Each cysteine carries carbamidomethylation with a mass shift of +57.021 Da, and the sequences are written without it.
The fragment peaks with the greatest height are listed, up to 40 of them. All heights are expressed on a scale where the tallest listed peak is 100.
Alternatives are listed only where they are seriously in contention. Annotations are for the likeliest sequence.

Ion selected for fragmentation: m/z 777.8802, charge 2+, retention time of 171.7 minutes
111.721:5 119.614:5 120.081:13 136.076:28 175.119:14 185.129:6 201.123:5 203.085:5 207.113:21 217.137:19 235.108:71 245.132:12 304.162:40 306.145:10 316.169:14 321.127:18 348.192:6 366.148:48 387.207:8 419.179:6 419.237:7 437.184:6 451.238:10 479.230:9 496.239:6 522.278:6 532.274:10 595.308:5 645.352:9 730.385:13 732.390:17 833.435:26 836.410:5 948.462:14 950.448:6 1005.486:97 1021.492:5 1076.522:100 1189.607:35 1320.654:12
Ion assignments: [(175.119, "y1"), (304.162, "y2"), (532.274, "y4"), (645.352, "y5"), (732.390, "y6"), (833.435, "y7"), (948.462, "y8"), (1005.486, "y9"), (1076.522, "y10"), (1189.607, "y11"), (595.308, "y11^2+"), (1320.654, "y12"), (235.108, "b2"), (366.148, "b3"), (479.230, "b4"), (207.113, "a2"), (451.238, "a4"), (185.129, "internal LA"), (201.123, "internal SI"), (203.085, "internal AM"), (217.137, "internal ML-CO"), (245.132, "internal ML"), (316.169, "internal AML"), (387.207, "internal AMLA"), (136.076, "Y immonium")]
Peptide: YAMLAGDTSILDER - firm
Mods: none
Error: +4.0 ppm
Matched intensity: 84%
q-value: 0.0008
Neutral mass: 1553.746 Da
Peptide ends: one end was not made by the enzyme

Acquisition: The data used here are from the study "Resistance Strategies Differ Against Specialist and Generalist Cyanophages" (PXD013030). Recorded for this sample: organism: Synechococcus; treatment: cyanophage infection. Peptides were generated by digestion with trypsin. Acquired on Q Exactive with HCD.